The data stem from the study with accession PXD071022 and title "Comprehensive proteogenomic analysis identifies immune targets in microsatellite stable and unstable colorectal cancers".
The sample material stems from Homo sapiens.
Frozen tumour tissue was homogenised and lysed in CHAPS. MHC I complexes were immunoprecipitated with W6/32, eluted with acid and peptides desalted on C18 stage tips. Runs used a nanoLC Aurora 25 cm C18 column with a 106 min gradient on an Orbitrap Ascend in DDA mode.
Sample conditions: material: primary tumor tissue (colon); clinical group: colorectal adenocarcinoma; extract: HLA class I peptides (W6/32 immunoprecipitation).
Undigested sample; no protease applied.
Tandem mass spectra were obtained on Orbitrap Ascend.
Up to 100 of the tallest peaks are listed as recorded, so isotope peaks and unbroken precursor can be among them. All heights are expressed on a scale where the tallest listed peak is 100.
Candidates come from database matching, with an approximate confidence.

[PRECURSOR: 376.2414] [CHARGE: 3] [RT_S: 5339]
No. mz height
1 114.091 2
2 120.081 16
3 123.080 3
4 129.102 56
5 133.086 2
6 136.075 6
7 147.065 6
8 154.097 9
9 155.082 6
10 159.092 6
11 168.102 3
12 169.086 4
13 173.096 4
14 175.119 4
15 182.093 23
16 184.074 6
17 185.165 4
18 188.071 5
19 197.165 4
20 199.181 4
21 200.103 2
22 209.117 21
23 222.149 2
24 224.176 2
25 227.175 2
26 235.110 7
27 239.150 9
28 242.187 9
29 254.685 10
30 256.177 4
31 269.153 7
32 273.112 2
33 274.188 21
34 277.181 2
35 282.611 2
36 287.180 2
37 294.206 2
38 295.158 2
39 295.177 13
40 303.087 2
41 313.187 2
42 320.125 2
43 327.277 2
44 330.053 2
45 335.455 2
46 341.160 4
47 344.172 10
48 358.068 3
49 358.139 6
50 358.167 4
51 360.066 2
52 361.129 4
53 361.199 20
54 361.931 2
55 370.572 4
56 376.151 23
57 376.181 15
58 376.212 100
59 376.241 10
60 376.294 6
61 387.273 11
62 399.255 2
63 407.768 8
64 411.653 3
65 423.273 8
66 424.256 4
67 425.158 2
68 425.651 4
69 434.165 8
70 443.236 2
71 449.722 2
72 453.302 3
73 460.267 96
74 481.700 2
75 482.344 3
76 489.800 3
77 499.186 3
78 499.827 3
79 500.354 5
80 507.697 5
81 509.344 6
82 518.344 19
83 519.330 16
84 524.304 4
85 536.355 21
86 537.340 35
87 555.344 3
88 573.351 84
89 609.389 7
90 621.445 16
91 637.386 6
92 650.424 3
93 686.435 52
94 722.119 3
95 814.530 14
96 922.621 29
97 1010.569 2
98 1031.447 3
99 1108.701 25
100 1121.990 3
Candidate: QAIKLLVRW
Estimated confidence: firm
Mods: none
Monoisotopic mass: 1125.7022 Da
Mass error: +0.1 ppm
Bonds covered: 8 of 8
Source protein: Sister chromatid cohesion protein PDS5 homolog A (PDS5A, Q29RF7)
Species: Homo sapiens
Observed mass: 1125.702 Da
Stretches of unproven order: none
Fragment assignments:
Imm-W 159.092
b2-H2O 182.093
int LL-CO 199.181
b2 200.103
int LL 227.175
int IK 242.187
int VR 256.177
y4^2 287.180
b3-H2O 295.177
b3 313.187
y2-NH3 344.172
y2 361.199
parent^3 376.241
y6-NH3^2 399.255
y6^2 407.768
b4-H2O 423.273
b4-NH3 424.256
y3-NH3 443.236
b8-NH3^2 453.302
y3 460.267
int LLVR 482.344
y8^2 499.827
b5-H2O 536.355
b5-NH3 537.340
y4-H2O 555.344
y4 573.351
b6-NH3 650.424
y5 686.435
y6 814.530
b8 922.621